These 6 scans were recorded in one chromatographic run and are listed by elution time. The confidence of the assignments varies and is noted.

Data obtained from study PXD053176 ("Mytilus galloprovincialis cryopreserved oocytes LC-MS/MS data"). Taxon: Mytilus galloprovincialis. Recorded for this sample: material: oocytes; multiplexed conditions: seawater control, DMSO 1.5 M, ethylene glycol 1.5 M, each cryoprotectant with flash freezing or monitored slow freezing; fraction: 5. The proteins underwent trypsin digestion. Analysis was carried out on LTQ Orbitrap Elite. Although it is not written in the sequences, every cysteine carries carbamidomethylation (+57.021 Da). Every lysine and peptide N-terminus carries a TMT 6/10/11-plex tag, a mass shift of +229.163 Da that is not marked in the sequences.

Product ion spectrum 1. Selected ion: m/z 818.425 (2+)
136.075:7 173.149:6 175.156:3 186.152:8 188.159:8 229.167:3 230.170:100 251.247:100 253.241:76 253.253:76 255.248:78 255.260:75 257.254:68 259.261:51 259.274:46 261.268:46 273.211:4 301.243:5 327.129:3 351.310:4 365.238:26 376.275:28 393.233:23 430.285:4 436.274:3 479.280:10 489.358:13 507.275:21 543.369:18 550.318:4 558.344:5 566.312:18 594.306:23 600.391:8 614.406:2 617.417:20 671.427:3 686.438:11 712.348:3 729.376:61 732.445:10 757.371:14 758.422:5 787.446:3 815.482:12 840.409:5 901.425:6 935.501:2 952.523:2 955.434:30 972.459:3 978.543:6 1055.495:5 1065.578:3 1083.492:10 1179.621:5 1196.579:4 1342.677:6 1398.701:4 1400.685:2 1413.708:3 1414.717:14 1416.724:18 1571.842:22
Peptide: YNSYM[+15.9949]DQLK
How sure: near certain
Alternative assignments: nothing close
Mods: oxidation on M5
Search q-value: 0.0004
Interpreted peaks: 230.170 = tag ion; 729.376 = a4+; 955.434 = b6-CH4SO+; 376.275 = y1+; 365.238 = a1+; 594.306 = b3+; 393.233 = b1+; 507.275 = b2+; 617.417 = y3+; 566.312 = a3+; 757.371 = b4+; 489.358 = y2+; 815.482 = y5-CH4SO+; 479.280 = a2+; 1083.492 = b7-CH4SO+; 732.445 = y4+; 600.391 = y3-NH3+; 136.075 = imm. Y; 978.543 = y6-CH4SO+; 840.409 = b5-CH4SO+; 1179.621 = y8-CH4SO+; 1196.579 = b8-CH4SO+; 1065.578 = y7-CH4SO+

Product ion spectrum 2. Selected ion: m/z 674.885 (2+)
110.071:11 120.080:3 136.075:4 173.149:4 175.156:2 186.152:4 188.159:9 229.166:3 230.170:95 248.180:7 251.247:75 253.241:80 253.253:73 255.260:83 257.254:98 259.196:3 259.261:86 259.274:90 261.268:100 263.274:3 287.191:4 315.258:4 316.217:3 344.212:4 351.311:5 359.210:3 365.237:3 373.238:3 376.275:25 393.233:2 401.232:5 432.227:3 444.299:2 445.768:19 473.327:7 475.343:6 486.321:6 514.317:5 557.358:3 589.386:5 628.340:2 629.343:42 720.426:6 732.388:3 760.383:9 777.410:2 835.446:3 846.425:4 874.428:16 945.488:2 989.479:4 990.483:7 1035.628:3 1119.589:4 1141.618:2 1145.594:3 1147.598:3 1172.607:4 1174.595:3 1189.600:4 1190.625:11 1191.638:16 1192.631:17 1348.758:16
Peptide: GGGLDMNVK
How sure: very likely
Alternative assignments: nothing close
Mods: only the fixed ones
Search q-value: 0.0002
Interpreted peaks: 230.170 = tag ion; 629.343 = b5+; 376.275 = y1+; 1348.758 = precursor+; 874.428 = b7+; 760.383 = b6+; 486.321 = a4+; 720.426 = y4+; 475.343 = y2+; 589.386 = y3+; 401.232 = b3+; 514.317 = b4+; 287.191 = b1+; 344.212 = b2+; 316.217 = a2+; 259.196 = a1+; 732.388 = a6+; 835.446 = y5+; 373.238 = a3+

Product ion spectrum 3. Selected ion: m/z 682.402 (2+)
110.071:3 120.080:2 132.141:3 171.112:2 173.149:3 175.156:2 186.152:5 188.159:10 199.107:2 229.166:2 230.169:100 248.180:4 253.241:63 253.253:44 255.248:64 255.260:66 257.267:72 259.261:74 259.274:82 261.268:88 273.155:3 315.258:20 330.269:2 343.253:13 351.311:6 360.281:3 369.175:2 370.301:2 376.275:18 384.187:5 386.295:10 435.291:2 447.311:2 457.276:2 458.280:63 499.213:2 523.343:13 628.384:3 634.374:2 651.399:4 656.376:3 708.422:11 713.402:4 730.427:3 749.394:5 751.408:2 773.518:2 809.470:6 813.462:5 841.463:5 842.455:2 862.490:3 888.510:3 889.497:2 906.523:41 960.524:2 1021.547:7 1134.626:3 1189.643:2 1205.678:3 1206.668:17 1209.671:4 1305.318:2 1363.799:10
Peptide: LDPTGQFK
How sure: near certain
Alternative assignments: nothing close
Mods: only the fixed ones
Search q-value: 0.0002
Interpreted peaks: 230.169 = tag ion; 458.280 = b2+; 906.523 = y6+; 315.258 = a1+; 376.275 = y1+; 523.343 = y2+; 343.253 = b1+; 708.422 = y4+; 1363.799 = precursor+; 1021.547 = y7+; 809.470 = y5+; 384.187 = int PTGQ; 813.462 = a6+; 841.463 = b6+; 651.399 = y3+; 713.402 = b5+; 656.376 = b4+; 888.510 = y6-H2O+; 628.384 = a4+; 634.374 = y3-NH3+; 120.080 = imm. F; 889.497 = y6-NH3+

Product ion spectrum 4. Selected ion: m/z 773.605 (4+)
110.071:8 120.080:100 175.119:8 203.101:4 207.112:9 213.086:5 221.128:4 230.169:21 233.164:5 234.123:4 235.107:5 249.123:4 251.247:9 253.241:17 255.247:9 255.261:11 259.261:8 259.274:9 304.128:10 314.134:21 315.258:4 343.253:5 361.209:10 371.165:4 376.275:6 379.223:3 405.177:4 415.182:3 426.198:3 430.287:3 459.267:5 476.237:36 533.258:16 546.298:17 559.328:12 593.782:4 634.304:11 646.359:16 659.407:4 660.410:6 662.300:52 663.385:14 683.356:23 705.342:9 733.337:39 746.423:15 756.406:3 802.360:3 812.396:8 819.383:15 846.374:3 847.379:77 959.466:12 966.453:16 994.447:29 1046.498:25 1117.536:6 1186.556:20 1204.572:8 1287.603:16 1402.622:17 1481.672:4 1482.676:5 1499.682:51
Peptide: MNGEANFISSFTPDM[+15.9949]SASFEHSGNLR
How sure: toss-up
Alternative assignments: M[+15.9949]NGEANFISSFTPDMSASFEHSGNLR [long shot]
Same sequence; the site is what is uncertain.
Interpreted peaks for the leading candidate: 120.080 = imm. F; 1499.682 = y14-CH4SO+; 1046.498 = y9+; 683.356 = y6+; 314.134 = int TPD; 230.169 = tag ion; 1186.556 = y11-H2O+; 1402.622 = y13-CH4SO+; 546.298 = y5+; 1287.603 = y12-CH4SO+; 959.466 = y8+; 361.209 = b1+; 110.071 = imm. H; 175.119 = y1+; 812.396 = y7+; 1204.572 = y11+; 1117.536 = y10+; 459.267 = y4+; 593.782 = y11-H2O++

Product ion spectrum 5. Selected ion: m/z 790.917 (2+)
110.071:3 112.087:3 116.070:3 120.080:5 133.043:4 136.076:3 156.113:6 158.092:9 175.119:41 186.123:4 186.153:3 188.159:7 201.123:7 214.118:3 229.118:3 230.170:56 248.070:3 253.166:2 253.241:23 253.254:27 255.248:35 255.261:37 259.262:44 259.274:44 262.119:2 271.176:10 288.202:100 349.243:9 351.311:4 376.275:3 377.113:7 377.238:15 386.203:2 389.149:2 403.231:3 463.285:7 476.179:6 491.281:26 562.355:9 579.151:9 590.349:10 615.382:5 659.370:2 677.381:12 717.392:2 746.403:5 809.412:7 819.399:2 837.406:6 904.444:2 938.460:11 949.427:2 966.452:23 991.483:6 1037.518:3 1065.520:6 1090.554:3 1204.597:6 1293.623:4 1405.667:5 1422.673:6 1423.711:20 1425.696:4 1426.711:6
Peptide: FNVSCEVIDLR
How sure: near certain
Alternative assignments: nothing close
Mods: only the fixed ones
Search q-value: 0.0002
Interpreted peaks: 288.202 = y2+; 230.170 = tag ion; 175.119 = y1+; 491.281 = b2+; 966.452 = b6+; 377.238 = b1+; 677.381 = b4+; 938.460 = a6+; 590.349 = b3+; 271.176 = y2-NH3+; 349.243 = a1+; 562.355 = a3+; 158.092 = y1-NH3+; 809.412 = a5+; 377.113 = int SCE; 201.123 = int EV-CO; 463.285 = a2+; 1065.520 = b7+; 1204.597 = y10+; 476.179 = int VSCE; 837.406 = b5+; 991.483 = y8+; 615.382 = y5+; 120.080 = imm. F; 186.123 = int NV-CO; 133.043 = imm. C(cam); 1293.623 = b9+; 214.118 = int NV; 112.087 = imm. R-NH3; 403.231 = y3+; 229.118 = int EV; 248.070 = int SC; 1090.554 = y9+; 819.399 = b5-H2O+; 659.370 = b4-H2O+; 386.203 = y3-NH3+; 949.427 = b6-NH3+; 389.149 = int CEV

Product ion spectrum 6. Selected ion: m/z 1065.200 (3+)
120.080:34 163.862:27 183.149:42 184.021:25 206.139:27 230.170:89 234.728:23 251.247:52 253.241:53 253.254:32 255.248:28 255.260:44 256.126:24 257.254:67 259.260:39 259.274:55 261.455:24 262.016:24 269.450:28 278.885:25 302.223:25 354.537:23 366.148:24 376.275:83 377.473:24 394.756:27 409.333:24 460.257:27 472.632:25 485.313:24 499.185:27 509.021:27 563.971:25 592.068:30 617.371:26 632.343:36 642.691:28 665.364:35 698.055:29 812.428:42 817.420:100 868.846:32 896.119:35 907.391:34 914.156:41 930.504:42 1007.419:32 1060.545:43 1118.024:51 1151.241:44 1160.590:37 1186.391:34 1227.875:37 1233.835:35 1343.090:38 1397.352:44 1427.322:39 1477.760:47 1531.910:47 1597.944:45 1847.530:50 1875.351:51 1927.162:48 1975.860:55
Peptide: TEATGQIETPISEPVSFSFMFSSDK
How sure: very likely
Alternative assignments: nothing close
Mods: only the fixed ones
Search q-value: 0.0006
Interpreted peaks: 817.420 = b6+; 230.170 = tag ion; 376.275 = y1+; 812.428 = y5+; 930.504 = b7+; 1160.590 = b9+; 632.343 = b4+; 665.364 = y4+; 120.080 = imm. F; 460.257 = b2+